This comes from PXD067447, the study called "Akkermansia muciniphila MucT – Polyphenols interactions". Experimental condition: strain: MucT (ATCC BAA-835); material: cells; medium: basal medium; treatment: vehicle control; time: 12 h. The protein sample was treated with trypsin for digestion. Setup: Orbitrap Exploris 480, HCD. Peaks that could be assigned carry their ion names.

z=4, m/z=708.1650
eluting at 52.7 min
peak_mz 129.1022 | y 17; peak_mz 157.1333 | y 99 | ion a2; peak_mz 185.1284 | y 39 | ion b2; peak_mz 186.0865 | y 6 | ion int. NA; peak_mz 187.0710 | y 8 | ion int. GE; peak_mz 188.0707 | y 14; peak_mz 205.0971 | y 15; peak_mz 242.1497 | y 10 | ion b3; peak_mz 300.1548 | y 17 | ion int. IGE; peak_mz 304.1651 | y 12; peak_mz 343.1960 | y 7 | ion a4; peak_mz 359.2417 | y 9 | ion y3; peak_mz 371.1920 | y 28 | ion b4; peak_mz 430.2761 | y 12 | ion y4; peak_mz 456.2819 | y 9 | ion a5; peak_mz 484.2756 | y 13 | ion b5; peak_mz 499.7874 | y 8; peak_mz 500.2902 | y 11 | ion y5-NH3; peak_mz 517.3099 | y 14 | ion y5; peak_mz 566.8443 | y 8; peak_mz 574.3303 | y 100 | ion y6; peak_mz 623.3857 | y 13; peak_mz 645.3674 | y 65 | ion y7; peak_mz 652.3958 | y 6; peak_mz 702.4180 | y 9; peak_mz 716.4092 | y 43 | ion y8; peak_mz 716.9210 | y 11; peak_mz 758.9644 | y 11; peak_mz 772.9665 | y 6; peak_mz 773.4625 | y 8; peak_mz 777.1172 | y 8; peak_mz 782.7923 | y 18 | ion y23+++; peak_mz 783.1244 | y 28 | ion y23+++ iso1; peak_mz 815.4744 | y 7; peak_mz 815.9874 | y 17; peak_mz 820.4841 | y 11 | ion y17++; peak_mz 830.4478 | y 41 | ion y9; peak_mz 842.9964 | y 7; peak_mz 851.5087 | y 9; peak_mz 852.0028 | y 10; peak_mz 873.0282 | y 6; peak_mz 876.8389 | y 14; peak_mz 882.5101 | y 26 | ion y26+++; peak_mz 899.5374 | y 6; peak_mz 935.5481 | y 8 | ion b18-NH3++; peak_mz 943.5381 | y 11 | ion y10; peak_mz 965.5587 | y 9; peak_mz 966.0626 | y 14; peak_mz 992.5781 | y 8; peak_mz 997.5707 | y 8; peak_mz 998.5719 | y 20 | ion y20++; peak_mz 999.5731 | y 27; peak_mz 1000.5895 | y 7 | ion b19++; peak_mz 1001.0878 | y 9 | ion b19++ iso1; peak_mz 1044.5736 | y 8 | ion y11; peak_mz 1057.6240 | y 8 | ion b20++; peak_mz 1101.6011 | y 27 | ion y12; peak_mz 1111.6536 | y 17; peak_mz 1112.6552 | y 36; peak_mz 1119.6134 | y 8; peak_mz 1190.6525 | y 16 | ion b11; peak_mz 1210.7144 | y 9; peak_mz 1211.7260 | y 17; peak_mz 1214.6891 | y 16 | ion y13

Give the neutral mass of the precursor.
2828.631 Da, which is the difference m/z − 1.00728 multiplied by 4.

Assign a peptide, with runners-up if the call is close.
AIGELPPRDQLLAKLLGTINAAGSALAR
Posterior probability: 99%

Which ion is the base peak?
m/z: 574.3303 | Ion: y6 | Description: the last 6 residues (GSALAR), charge 1+

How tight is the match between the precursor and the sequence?
Taking 708.1632 as the calculated m/z, the error equals +2.6 ppm.

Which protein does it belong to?
Large ribosomal subunit protein uL10 (rplJ, B2UQY4), residues 122 to 149.